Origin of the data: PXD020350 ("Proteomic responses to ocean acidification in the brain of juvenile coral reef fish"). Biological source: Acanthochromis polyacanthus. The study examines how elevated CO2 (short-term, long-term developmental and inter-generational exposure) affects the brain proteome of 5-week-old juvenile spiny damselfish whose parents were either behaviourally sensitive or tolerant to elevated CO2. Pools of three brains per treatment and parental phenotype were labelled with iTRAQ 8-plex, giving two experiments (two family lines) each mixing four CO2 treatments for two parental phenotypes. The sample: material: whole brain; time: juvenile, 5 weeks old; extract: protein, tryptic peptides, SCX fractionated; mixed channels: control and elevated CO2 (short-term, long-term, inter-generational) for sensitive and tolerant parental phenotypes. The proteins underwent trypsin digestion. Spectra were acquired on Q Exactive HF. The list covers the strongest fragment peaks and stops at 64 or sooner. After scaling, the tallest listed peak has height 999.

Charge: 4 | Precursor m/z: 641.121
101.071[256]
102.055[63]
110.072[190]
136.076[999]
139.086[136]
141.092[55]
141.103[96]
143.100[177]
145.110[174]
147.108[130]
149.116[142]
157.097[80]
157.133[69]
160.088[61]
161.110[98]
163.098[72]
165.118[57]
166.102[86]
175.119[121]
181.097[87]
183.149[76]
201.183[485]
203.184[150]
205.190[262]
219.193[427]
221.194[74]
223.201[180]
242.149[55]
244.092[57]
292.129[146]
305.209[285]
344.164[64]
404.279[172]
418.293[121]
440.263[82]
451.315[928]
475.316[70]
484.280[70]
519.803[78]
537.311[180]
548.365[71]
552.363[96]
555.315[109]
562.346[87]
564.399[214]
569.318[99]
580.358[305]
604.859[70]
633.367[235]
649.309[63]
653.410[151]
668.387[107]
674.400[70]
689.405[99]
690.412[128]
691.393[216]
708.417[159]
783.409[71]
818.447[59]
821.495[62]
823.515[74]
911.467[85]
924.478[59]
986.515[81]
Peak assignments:
101.071  imm(Q)
102.055  imm(E)
110.072  imm(H)
136.076  imm(Y)
157.097  VG internal
242.149  LQ internal
292.129  YQ internal
305.209  cleaved tag
404.279  b(1)
451.315  y(1)
475.316  b(2)
484.280  b(7)++
519.803  b(8)++
555.315  b(9)++
562.346  y(2)-H2O
580.358  y(2)
604.859  b(10)++
633.367  b(11)++
668.387  y(9)-H2O++
690.412  y(3)-H2O
691.393  y(3)-NH3
708.417  y(3)
821.495  y(4)
Proposed peptide: (+304.21)-VAAQVGHAAVGLYQALQEK(+304.21) (0.99)
PTMs: an iTRAQ 8-plex tag on the N-terminus and an iTRAQ 8-plex tag on K19; Theoretical neutral mass: 2560.4587 Da; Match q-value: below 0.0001; Precursor neutral mass: 2560.455 Da; Order taken from the database: A3-H7, L12-A15